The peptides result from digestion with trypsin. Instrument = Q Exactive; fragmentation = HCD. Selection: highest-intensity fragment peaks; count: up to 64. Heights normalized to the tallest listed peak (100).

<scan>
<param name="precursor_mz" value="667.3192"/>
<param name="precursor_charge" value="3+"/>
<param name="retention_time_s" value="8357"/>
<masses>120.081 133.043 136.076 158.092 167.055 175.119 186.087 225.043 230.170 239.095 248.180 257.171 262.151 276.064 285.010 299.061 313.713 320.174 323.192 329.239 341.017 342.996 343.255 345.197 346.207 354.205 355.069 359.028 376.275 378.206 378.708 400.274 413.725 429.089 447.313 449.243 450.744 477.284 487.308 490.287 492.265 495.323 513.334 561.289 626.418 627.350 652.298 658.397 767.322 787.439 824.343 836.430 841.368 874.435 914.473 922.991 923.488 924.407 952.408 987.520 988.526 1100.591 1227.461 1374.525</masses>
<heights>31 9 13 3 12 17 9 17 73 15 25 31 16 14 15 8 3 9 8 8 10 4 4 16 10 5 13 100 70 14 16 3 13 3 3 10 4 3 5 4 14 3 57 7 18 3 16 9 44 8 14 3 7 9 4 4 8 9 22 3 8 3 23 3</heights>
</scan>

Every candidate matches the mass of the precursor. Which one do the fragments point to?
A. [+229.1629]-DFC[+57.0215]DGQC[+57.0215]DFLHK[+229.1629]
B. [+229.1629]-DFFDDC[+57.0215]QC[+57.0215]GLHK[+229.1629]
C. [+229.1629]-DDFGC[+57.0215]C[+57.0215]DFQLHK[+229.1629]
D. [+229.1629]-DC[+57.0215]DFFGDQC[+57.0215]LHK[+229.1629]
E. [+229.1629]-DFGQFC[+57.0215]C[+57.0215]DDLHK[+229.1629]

Final answer: A, [+229.1629]-DFC[+57.0215]DGQC[+57.0215]DFLHK[+229.1629]. Tally of matched b and y ions: 13 for A, 8 for B, 8 for C, 8 for D and 8 for E.

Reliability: firm
Annotation: 230.170 = tag ion, 376.275 = y1+, 513.334 = y2+, 767.322 = b4+, 120.081 = Imm-F, 257.171 = y2++, 1227.461 = b8+, 952.408 = b6+, 626.418 = y3+, 652.298 = b3+, 345.197 = b1+, 492.265 = b2+, 824.343 = b5+, 924.407 = a6+, 133.043 = Imm-C(cam), 1374.525 = b9+, 495.323 = y2-H2O+, 313.713 = y3++